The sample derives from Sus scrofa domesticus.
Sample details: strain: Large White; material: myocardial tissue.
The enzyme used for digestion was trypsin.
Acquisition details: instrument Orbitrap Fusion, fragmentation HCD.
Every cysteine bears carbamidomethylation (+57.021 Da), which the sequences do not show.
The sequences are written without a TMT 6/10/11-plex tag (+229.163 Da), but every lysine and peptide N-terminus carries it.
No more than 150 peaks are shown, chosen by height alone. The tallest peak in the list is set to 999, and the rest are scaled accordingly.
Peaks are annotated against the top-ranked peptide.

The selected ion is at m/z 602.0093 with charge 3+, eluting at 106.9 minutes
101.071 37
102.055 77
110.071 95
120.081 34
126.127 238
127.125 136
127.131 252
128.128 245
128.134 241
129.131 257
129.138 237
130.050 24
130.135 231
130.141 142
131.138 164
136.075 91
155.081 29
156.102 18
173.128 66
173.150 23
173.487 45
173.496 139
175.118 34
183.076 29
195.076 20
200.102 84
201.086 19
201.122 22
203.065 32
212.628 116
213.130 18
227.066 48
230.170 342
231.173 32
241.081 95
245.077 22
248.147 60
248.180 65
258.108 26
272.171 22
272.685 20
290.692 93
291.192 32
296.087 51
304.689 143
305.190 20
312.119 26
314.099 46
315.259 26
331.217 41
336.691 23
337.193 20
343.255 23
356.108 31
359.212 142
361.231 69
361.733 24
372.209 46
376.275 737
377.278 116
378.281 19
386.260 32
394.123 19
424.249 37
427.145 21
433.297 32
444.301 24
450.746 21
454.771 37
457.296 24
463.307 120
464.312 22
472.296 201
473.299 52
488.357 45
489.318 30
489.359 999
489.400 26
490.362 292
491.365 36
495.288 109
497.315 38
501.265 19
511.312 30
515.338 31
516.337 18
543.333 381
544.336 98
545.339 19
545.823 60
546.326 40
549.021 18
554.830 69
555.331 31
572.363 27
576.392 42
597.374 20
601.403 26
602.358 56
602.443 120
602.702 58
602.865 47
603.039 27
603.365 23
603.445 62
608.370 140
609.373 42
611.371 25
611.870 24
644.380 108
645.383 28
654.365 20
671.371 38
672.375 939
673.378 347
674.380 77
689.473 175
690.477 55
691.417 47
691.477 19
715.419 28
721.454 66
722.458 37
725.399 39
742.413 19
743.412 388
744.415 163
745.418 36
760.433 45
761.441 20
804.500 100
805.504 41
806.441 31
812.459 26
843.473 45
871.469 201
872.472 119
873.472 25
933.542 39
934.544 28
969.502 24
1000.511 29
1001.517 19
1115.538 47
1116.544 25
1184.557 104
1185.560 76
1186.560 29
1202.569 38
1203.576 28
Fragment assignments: [(101.071, "immonium Q"), (102.055, "immonium E"), (126.127, "tag reporter"), (127.125, "tag reporter"), (127.131, "tag reporter"), (128.128, "tag reporter"), (128.134, "tag reporter"), (129.131, "tag reporter"), (129.138, "tag reporter"), (130.135, "tag reporter"), (130.141, "tag reporter"), (131.138, "tag reporter"), (173.128, "internal SI-CO"), (183.076, "internal AE-H2O"), (200.102, "internal AQ"), (201.086, "internal AE"), (201.122, "internal SI"), (203.065, "internal DS"), (227.066, "internal ED-H2O"), (230.170, "whole tag"), (231.173, "whole tag M+1"), (245.077, "internal ED"), (258.108, "internal QE"), (331.217, "a1"), (359.212, "b1"), (376.275, "y1"), (377.278, "y1 M+1"), (378.281, "y1 M+2"), (444.301, "a2"), (472.296, "b2"), (473.299, "b2 M+1"), (489.359, "y2"), (490.362, "y2 M+1"), (491.365, "y2 M+2"), (515.338, "a3"), (516.337, "a3 M+1"), (543.333, "b3"), (544.336, "b3 M+1"), (545.339, "b3 M+2"), (644.380, "a4"), (645.383, "a4 M+1"), (654.365, "b4-H2O"), (672.375, "b4"), (673.378, "b4 M+1"), (674.380, "b4 M+2"), (689.473, "y4"), (690.477, "y4 M+1"), (691.477, "y4 M+2"), (715.419, "a5"), (725.399, "b5-H2O"), (743.412, "b5"), (744.415, "b5 M+1"), (745.418, "b5 M+2"), (804.500, "y5"), (805.504, "y5 M+1"), (843.473, "a6"), (871.469, "b6"), (872.472, "b6 M+1"), (873.472, "b6 M+2"), (933.542, "y6"), (934.544, "y6 M+1"), (1000.511, "b7"), (1001.517, "b7 M+1"), (1115.538, "b8"), (1116.544, "b8 M+1"), (1184.557, "b9-H2O"), (1185.560, "b9-H2O M+1"), (1186.560, "b9-H2O M+2"), (1202.569, "b9"), (1203.576, "b9 M+1")]
Rank 1: ELAEAQEDSILK
Match probability: 99%
Mods: only the fixed ones
Calculated monoisotopic mass: 1803.0031 Da
Precursor mass error: +1.6 ppm
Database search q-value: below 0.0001
Source protein: ATP synthase F(0) complex subunit e, mitochondrial (ATP5ME, Q9MYT8)
Measured neutral mass: 1803.006 Da